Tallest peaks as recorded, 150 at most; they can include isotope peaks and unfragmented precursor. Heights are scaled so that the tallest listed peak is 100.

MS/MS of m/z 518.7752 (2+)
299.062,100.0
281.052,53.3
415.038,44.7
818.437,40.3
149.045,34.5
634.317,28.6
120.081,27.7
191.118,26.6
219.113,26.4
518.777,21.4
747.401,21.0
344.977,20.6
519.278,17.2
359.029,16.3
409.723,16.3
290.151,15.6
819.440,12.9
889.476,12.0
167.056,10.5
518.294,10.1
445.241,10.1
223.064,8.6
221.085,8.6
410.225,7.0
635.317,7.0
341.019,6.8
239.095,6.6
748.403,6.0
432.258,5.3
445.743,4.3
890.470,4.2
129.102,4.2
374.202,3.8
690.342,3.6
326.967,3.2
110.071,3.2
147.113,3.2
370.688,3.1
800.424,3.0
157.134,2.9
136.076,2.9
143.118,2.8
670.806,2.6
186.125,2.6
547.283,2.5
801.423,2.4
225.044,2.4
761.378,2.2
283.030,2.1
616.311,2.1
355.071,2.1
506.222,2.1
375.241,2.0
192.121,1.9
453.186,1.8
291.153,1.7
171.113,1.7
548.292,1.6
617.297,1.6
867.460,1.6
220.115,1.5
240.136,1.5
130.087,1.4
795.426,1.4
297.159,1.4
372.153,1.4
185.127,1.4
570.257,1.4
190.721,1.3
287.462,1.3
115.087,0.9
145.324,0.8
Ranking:
#1 FAALSDREK (0.99)
Modifications: none; Formula: C45H73N13O15; Theoretical neutral mass: 1035.5349 Da; Intensity explained: 47%; Bonds covered: 7 of 8; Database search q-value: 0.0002; From protein: tRNA endonuclease ANKZF1 (ANKZF1, Q9H8Y5); Precursor neutral mass: 1035.536 Da; Residues whose order the peaks leave open: R7-E8
Peak annotations: 120.081 Imm-F, 129.102 y1-H2O, 130.087 y1-NH3, 147.113 y1, 157.134 internal AL-CO, 185.127 internal AL, 191.118 a2, 192.121 a2 M+1, 219.113 b2, 220.115 b2 M+1, 290.151 b3, 291.153 b3 M+1, 374.202 y6^2, 409.723 y7^2, 410.225 y7^2 M+1, 432.258 y3, 445.241 y8^2, 445.743 y8^2 M+1, 518.777 precursor^2, 519.278 precursor^2 M+1, 547.283 y4, 616.311 y5-H2O, 634.317 y5, 635.317 y5 M+1, 747.401 y6, 748.403 y6 M+1, 800.424 y7-H2O, 801.423 y7-H2O M+1, 818.437 y7, 819.440 y7 M+1, 889.476 y8

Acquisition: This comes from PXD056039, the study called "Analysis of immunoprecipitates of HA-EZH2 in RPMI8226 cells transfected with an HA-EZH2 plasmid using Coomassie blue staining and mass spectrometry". The material is from Homo sapiens. Proteins were proteolysed with trypsin. These are HCD spectra acquired on LTQ Orbitrap.